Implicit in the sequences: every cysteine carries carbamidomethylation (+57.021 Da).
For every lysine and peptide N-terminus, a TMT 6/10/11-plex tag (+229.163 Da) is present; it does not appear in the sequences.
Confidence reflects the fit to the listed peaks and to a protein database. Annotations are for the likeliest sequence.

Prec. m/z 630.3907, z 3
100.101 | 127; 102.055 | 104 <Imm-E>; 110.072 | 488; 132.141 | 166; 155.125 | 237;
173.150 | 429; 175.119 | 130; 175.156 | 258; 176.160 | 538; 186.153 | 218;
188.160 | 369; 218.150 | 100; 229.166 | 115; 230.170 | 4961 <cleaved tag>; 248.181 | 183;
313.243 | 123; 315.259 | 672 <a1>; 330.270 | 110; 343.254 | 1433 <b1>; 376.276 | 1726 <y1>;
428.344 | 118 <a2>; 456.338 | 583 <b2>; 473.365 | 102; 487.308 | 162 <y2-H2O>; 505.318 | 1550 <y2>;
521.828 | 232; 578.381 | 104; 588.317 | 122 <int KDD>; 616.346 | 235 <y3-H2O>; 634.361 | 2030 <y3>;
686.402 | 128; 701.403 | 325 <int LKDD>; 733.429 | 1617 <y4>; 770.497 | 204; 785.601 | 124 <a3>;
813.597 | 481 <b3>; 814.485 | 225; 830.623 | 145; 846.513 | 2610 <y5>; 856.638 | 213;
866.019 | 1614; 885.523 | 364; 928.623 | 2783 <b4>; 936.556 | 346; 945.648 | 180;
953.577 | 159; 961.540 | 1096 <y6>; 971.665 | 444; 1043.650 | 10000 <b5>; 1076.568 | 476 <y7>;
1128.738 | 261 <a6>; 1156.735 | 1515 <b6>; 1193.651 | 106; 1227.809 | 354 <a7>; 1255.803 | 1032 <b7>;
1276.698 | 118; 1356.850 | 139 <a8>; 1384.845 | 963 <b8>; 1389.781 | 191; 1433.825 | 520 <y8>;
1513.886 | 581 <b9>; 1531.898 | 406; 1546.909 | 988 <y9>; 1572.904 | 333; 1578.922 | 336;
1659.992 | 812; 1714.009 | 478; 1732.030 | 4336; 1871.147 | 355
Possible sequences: {"LLKDDIVEEK": 0.99}
Modified residues: only the fixed ones
Chemical formula: C77[13C]12H152N15[15N]3O25
Theoretical neutral mass: 1888.1490 Da
Precursor error: +0.7 ppm
Share of listed intensity explained: 72%
Bonds covered: 9 of 9
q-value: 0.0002

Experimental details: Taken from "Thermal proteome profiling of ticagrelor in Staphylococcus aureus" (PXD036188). The sample under study is from Staphylococcus aureus. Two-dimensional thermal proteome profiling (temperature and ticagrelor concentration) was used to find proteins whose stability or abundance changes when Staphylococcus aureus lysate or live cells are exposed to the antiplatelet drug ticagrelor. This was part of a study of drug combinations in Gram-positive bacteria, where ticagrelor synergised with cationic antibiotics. The sample: tmt mix: ticagrelor doses and temperatures (2D thermal proteome profiling). The proteins had been digested by trypsin. Spectra from Q Exactive.